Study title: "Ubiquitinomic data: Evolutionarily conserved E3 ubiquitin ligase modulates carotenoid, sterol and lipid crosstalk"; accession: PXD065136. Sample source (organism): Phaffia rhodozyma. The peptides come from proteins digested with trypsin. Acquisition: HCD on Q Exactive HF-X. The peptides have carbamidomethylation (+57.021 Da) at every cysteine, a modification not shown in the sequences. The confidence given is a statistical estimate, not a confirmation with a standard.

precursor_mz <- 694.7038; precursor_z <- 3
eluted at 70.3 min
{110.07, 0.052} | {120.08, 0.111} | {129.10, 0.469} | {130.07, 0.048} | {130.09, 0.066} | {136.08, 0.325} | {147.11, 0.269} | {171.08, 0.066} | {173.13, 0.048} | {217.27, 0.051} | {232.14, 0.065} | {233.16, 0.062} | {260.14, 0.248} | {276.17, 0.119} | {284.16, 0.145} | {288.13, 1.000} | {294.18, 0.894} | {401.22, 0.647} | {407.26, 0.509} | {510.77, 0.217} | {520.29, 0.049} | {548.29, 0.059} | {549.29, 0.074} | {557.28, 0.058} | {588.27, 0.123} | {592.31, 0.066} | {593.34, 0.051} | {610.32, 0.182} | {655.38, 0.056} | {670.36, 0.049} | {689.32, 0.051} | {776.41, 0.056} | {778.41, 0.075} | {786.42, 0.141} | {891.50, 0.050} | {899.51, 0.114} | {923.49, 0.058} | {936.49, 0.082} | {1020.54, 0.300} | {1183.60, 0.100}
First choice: KTPSVAAMIYPFGGHHIQK
Probability correct: 90%
Molecular formula: C96H148N26O24S
Calculated mass: 2081.0881 Da
Precursor error: +0.7 ppm
Intensity explained: 36%
Cleavages seen: 7 of 18
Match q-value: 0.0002
Observed mass: 2081.090 Da
Residues the ladder does not order: K1-A7, G13-Q18
Fragment assignments: {"110.07": "immonium H", "120.08": "immonium F", "129.10": "y1-H2O", "130.09": "y1-NH3", "136.08": "immonium Y", "147.11": "y1", "284.16": "b6-NH3^2+", "510.77": "y9^2+", "557.28": "internal-PSVAAM", "592.31": "y10^2+", "655.38": "b7", "776.41": "y7", "786.42": "b8", "899.51": "b9", "923.49": "y8", "1020.54": "y9", "1183.60": "y10"}